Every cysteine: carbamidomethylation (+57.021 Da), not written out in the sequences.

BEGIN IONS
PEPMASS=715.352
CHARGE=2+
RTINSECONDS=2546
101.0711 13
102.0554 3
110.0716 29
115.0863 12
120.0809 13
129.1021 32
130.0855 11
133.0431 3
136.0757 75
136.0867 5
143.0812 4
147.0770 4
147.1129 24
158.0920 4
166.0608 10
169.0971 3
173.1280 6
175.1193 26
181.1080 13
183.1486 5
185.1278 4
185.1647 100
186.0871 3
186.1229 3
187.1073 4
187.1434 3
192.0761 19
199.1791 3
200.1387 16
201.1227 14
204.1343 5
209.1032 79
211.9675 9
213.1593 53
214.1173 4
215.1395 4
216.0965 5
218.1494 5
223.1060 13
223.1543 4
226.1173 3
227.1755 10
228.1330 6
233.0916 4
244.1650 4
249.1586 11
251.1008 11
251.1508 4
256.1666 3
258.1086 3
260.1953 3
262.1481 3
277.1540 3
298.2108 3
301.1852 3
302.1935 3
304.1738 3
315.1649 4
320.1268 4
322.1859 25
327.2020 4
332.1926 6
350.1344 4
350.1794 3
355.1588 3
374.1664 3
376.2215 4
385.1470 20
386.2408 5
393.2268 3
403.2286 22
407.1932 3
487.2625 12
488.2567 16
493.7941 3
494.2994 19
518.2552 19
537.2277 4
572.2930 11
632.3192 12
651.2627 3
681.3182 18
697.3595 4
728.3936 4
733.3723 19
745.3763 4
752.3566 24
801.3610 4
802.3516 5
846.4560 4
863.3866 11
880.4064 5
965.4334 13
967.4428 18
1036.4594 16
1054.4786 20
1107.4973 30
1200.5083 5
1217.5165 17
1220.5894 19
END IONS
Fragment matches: {"101.07": "imm Q", "129.10": "y1-H2O+", "130.09": "y1-NH3+", "136.08": "imm Y", "147.11": "y1+", "185.16": "a2+", "200.14": "y2-H2O+", "201.12": "y2-NH3+", "213.16": "b2+", "218.15": "y2+", "315.16": "y3-NH3+", "332.19": "y3+", "350.13": "int. AYD", "374.17": "int. SSQA", "376.22": "b3+", "403.23": "y4+", "518.26": "y5+", "681.32": "y6+", "752.36": "y7+", "863.39": "y8-NH3+", "880.41": "y8+", "967.44": "y9+", "1036.46": "y10-H2O+", "1054.48": "y10+", "1200.51": "y11-NH3+"}
Sequences that fit: {"VIYSSQAYDANAK": "confident"}
PTMs: none
Molecular formula: C63H96N16O22
Monoisotopic mass: 1428.6885 Da
Share of listed intensity explained: 44%
Measured neutral mass: 1428.689 Da

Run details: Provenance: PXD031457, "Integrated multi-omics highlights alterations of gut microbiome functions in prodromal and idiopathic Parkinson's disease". Sample conditions: organism: human gut metagenome; material: feces. Enzyme used for proteolysis: trypsin. Data were collected on Q Exactive HF.